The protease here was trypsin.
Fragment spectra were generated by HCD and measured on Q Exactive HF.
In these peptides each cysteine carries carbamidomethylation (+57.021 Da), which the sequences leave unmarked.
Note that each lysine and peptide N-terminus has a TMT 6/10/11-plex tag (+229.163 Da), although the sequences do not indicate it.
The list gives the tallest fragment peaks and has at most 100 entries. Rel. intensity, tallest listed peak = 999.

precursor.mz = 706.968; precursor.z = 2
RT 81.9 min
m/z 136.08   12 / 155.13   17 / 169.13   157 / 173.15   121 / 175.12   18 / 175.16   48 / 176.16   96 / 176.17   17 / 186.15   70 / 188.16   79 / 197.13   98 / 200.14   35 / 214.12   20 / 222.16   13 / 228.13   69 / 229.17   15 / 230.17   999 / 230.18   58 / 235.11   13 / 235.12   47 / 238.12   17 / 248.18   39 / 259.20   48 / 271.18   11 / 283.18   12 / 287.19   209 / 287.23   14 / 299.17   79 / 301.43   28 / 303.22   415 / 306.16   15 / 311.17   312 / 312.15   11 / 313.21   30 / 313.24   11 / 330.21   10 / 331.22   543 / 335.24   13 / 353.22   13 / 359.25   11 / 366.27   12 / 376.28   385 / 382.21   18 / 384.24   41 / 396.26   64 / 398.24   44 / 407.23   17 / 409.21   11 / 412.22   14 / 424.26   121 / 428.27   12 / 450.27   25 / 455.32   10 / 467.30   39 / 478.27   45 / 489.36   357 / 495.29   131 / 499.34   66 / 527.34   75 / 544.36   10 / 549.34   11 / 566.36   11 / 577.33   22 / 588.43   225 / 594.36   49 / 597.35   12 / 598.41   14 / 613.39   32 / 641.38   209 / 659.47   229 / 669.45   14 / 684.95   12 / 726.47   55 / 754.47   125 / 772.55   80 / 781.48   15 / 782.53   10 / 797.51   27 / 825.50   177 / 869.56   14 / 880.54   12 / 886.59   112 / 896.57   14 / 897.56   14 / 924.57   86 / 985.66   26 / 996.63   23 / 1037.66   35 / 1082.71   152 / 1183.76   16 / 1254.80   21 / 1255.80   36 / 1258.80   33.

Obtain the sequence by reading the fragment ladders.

For precursor m/z 706.968 and charge 2+: neutral mass 1411.921 Da.

Beginning at water plus a proton (19.018), read the y ions from the C-terminus:
y1 376.28: +357.26 = K(+229.16)
y2 489.36: +113.08 = L/I
y3 588.43: +99.07 = V
y4 659.47: +71.04 = A
y5 772.55: +113.08 = L/I
y6 886.59: +114.04 = N
y7 985.66: +99.07 = V
y8 1082.71: +97.05 = P
Intact peptide (MH+) less the final y ion: 330.22 = T with the terminal +229.16

b series, N-terminal end first, starting from the mass of a proton (1.007):
b1 331.22: +330.21 = T with the terminal +229.16
b2 428.27: +97.05 = P
b3 527.34: +99.07 = V
b4 641.38: +114.04 = N
b5 754.47: +113.09 = L/I
b6 825.50: +71.03 = A
b7 924.57: +99.07 = V
b8 1037.66: +113.09 = L/I
Beyond the last b ion, up to the whole peptide (MH+, less water): 357.26 = K(+229.16)

The spectrum is assigned to TPVNLAVLK, calculated mass 1411.917 Da. The mass differences alone cannot distinguish L from I.

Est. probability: 99%
What each peak is: 169.13 -> int. PV-CO; 197.13 -> int. PV; 200.14 -> int. NL-CO; 214.12 -> int. VN; 228.13 -> int. NL; 230.17 -> cleaved tag; 299.17 -> int. NLA; 303.22 -> a1; 311.17 -> int. PVN; 331.22 -> b1; 359.25 -> y1-NH3; 376.28 -> y1; 398.24 -> int. VNLA; 424.26 -> int. PVNL; 428.27 -> b2; 489.36 -> y2; 495.29 -> int. PVNLA; 499.34 -> a3; 527.34 -> b3; 588.43 -> y3; 594.36 -> int. PVNLAV; 613.39 -> a4; 641.38 -> b4; 659.47 -> y4; 726.47 -> a5; 754.47 -> b5; 772.55 -> y5; 797.51 -> a6; 825.50 -> b6; 869.56 -> y6-NH3; 886.59 -> y6; 896.57 -> a7; 924.57 -> b7; 985.66 -> y7; 1037.66 -> b8; 1082.71 -> y8